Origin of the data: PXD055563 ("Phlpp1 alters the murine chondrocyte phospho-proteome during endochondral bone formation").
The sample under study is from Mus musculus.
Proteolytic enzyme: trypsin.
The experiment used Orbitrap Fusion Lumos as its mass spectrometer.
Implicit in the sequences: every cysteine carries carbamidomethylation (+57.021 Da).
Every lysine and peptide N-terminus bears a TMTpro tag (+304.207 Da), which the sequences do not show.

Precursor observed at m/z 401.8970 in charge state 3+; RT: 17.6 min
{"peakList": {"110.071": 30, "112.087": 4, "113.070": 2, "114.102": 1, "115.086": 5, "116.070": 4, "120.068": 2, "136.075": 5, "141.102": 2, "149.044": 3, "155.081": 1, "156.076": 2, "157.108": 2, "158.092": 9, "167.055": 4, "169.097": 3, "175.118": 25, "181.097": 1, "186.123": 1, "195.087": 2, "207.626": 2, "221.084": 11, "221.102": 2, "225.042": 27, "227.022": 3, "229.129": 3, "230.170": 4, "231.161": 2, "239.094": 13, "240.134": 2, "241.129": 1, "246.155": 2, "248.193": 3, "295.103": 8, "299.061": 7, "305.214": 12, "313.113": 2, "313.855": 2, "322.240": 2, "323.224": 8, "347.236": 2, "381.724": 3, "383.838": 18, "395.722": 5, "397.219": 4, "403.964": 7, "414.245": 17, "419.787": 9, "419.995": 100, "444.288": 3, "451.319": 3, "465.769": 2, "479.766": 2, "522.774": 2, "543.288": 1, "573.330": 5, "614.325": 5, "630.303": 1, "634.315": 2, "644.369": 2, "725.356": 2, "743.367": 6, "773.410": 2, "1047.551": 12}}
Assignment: REAEPAAR
Reliability: 99%
Error: -0.0 ppm | Explained intensity: 26% | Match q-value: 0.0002
Peak annotations: immonium R-NH3 = 112.087 | y1-H2O = 157.108 | y1-NH3 = 158.092 | y1 = 175.118 | y4^2 = 207.626 | y2-NH3 = 229.129 | b1^2 = 231.161 | internal PAA = 240.134 | y2 = 246.155 | intact tag = 305.214 | b4^2 = 395.722 | y4-NH3 = 397.219 | y4 = 414.245 | b6^2 = 479.766 | y5 = 543.288 | b2-NH3 = 573.330 | y6 = 614.325 | b3-NH3 = 644.369 | y7-H2O = 725.356 | y7 = 743.367 | b4-NH3 = 773.410